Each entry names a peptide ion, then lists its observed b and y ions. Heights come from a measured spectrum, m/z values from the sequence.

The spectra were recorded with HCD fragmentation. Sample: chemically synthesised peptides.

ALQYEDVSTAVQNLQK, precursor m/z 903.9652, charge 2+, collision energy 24
m/z 147.113 intensiteit 120 y1
m/z 185.128 intensiteit 25 b2
m/z 275.171 intensiteit 122 y2
m/z 313.187 intensiteit 275 b3
m/z 388.255 intensiteit 76 y3
m/z 476.250 intensiteit 238 b4
m/z 502.298 intensiteit 225 y4
m/z 605.293 intensiteit 167 b5
m/z 630.357 intensiteit 347 y5
m/z 720.320 intensiteit 188 b6
m/z 729.425 intensiteit 332 y6
m/z 747.875 intensiteit 139 y13++
m/z 800.462 intensiteit 250 y7
m/z 819.388 intensiteit 292 b7
m/z 901.510 intensiteit 375 y8
m/z 906.420 intensiteit 96 b8
m/z 988.542 intensiteit 999 y9
m/z 1007.468 intensiteit 33 b9
m/z 1078.505 intensiteit 87 b10
m/z 1087.611 intensiteit 220 y10
m/z 1177.573 intensiteit 93 b11
m/z 1202.638 intensiteit 408 y11
m/z 1331.680 intensiteit 518 y12
m/z 1494.743 intensiteit 373 y13
m/z 1532.759 intensiteit 47 b14

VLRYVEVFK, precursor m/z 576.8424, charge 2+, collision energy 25
m/z 147.113 intensiteit 566 y1
m/z 213.160 intensiteit 24 b2
m/z 294.181 intensiteit 638 y2
m/z 369.261 intensiteit 45 b3
m/z 380.721 intensiteit 85 b6++
m/z 393.250 intensiteit 292 y3
m/z 430.255 intensiteit 92 b7++
m/z 503.790 intensiteit 23 b8++
m/z 522.292 intensiteit 43 y4
m/z 527.308 intensiteit 35 y8++
m/z 621.361 intensiteit 18 y5
m/z 631.393 intensiteit 71 b5
m/z 760.435 intensiteit 624 b6
m/z 784.424 intensiteit 54 y6
m/z 859.504 intensiteit 999 b7
m/z 940.525 intensiteit 25 y7
m/z 1006.572 intensiteit 736 b8

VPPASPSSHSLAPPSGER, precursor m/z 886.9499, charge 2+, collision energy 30
m/z 175.119 intensiteit 18 y1
m/z 197.128 intensiteit 149 b2
m/z 294.181 intensiteit 16 b3
m/z 365.218 intensiteit 18 b4
m/z 452.250 intensiteit 69 b5
m/z 545.268 intensiteit 12 y5
m/z 642.321 intensiteit 302 y6
m/z 661.328 intensiteit 71 y13++
m/z 704.844 intensiteit 43 y14++
m/z 713.358 intensiteit 66 y7
m/z 788.889 intensiteit 180 y16++
m/z 826.442 intensiteit 36 y8
m/z 837.416 intensiteit 999 y17++
m/z 860.426 intensiteit 21 b9
m/z 913.474 intensiteit 57 y9
m/z 1050.533 intensiteit 18 y10
m/z 1060.542 intensiteit 12 b11
m/z 1131.579 intensiteit 108 b12
m/z 1321.650 intensiteit 191 y13
m/z 1408.682 intensiteit 46 y14
m/z 1576.771 intensiteit 227 y16

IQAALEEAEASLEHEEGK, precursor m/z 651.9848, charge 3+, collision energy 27
m/z 147.113 intensiteit 102 y1
m/z 204.134 intensiteit 118 y2
m/z 242.150 intensiteit 427 b2
m/z 313.187 intensiteit 124 b3
m/z 333.177 intensiteit 43 y3
m/z 384.224 intensiteit 53 b4
m/z 600.281 intensiteit 43 y11++
m/z 664.802 intensiteit 58 y12++
m/z 728.321 intensiteit 42 y6
m/z 729.323 intensiteit 169 y13++
m/z 785.865 intensiteit 181 y14++
m/z 821.384 intensiteit 253 y15++
m/z 841.405 intensiteit 77 y7
m/z 856.902 intensiteit 999 y16++
m/z 920.932 intensiteit 142 y17++
m/z 928.437 intensiteit 107 y8
m/z 999.474 intensiteit 122 y9
m/z 1128.517 intensiteit 62 y10
m/z 1199.554 intensiteit 82 y11

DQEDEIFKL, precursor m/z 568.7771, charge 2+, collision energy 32
m/z 132.102 intensiteit 155 y1
m/z 244.093 intensiteit 981 b2
m/z 260.197 intensiteit 999 y2
m/z 373.135 intensiteit 137 b3
m/z 407.265 intensiteit 659 y3
m/z 488.162 intensiteit 79 b4
m/z 511.264 intensiteit 7 y8++
m/z 520.349 intensiteit 210 y4
m/z 617.205 intensiteit 168 b5
m/z 649.392 intensiteit 183 y5
m/z 730.289 intensiteit 68 b6
m/z 764.419 intensiteit 376 y6
m/z 877.357 intensiteit 23 b7
m/z 893.461 intensiteit 723 y7

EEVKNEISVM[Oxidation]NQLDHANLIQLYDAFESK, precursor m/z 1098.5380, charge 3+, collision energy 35
m/z 147.113 intensiteit 259 y1
m/z 234.145 intensiteit 894 y2
m/z 259.092 intensiteit 999 b2
m/z 358.161 intensiteit 178 b3
m/z 363.187 intensiteit 342 y3
m/z 510.256 intensiteit 464 y4
m/z 581.293 intensiteit 698 y5
m/z 600.299 intensiteit 244 b5
m/z 696.320 intensiteit 427 y6
m/z 729.341 intensiteit 272 b6
m/z 859.383 intensiteit 391 y7
m/z 972.467 intensiteit 249 y8
m/z 984.460 intensiteit 137 b17++
m/z 1100.526 intensiteit 162 y9
m/z 1213.610 intensiteit 197 y10
m/z 1226.594 intensiteit 175 y21++
m/z 1326.694 intensiteit 164 y11
m/z 1440.737 intensiteit 199 y12